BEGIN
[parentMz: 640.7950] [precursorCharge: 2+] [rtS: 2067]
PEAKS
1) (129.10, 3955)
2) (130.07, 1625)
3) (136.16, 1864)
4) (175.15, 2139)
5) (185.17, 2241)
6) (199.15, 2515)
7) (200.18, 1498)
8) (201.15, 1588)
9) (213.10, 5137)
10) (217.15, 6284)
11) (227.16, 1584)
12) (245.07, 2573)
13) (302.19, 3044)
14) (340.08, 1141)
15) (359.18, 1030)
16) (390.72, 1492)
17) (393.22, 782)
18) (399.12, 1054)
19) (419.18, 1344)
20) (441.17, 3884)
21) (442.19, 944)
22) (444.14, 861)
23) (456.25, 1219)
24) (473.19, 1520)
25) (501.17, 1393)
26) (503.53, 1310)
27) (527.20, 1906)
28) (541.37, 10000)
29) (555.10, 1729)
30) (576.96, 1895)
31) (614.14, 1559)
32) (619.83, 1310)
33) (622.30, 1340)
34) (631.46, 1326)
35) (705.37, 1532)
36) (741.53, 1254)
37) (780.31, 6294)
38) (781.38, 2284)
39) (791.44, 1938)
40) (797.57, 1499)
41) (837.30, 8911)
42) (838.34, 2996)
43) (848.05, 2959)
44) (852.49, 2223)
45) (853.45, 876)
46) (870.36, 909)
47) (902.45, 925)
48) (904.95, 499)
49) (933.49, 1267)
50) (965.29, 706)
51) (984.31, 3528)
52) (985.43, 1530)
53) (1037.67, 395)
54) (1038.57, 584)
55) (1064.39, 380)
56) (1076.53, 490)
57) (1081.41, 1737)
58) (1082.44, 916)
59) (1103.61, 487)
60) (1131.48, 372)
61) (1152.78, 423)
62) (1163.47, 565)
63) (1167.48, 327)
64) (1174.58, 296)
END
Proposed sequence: AGAPFGPGANPMHG
Confidence in the match: 0.99
Alternatives: none
Modifications: none
Elemental formula: C56H81N17O16S
Theoretical neutral mass: 1279.5768 Da
Precursor mass error: -1.0 ppm
Explained intensity: 51%
Bond coverage: 8 of 13
Cleavage: one end was not made by the enzyme
Order taken from the database: A1-G2, P7-A9, P11-M12, H13-G14
Matched peaks: y2 (213.10), y4 (441.17), y5 (555.10), y8 (780.31), y8^2 (390.72), y9 (837.30), y9^2 (419.18), y10 (984.31), y11 (1081.41), y11^2 (541.37), y12^2 (576.96), b2 (129.10), b5 (444.14), b6 (501.17), y11-NH3 (1064.39), a6 (473.19), y4+i (442.19), y8+i (781.38), y9+i (838.34), y10+i (985.43), y11+i (1082.44)

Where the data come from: Protein digestion was performed with trypsin. Instrument and fragmentation method: Orbitrap Fusion, HCD. Fragment tolerance: 0.5 m/z.